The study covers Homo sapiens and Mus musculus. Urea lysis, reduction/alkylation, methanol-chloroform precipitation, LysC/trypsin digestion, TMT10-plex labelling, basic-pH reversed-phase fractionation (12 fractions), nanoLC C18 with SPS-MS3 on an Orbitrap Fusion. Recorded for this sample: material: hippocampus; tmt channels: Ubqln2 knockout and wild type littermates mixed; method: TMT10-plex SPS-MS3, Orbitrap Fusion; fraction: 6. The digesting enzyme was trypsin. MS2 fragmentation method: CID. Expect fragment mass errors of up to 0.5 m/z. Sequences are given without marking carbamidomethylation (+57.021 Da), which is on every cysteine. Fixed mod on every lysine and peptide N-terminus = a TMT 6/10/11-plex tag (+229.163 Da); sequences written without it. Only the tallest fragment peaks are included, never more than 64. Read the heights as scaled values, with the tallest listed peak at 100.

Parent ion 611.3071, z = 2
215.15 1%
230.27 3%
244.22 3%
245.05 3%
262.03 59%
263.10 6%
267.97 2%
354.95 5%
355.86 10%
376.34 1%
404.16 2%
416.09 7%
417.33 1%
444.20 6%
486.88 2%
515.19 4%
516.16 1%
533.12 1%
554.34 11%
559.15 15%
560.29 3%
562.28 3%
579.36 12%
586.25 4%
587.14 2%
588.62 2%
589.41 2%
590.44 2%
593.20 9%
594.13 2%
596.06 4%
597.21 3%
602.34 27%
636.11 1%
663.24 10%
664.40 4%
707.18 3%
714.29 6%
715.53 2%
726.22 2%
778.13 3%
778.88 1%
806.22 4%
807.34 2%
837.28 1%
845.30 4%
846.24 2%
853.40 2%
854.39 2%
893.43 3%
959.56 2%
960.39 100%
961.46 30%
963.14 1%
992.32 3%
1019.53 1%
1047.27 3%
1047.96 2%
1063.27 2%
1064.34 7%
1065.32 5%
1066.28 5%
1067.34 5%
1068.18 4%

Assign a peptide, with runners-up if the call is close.
GEVAQMDSR (98%)

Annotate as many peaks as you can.
262.03: y2 | 416.09: b2 | 515.19: b3 | 516.16: b3+i | 586.25: b4 | 602.34: parent-H2O^2 | 707.18: y6 | 714.29: b5 | 806.22: y7 | 807.34: y7+i | 845.30: b6 | 846.24: b6+i | 960.39: b7 | 961.46: b7+i | 1047.27: b8

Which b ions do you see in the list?
b2, b3, b4, b5, b6, b7 and b8.

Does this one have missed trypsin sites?
Zero.

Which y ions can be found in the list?
y2, y6 and y7.

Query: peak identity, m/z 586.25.
The annotation at m/z 586.25 is b4, which stands for the first 4 residues (GEVA), charge 1+.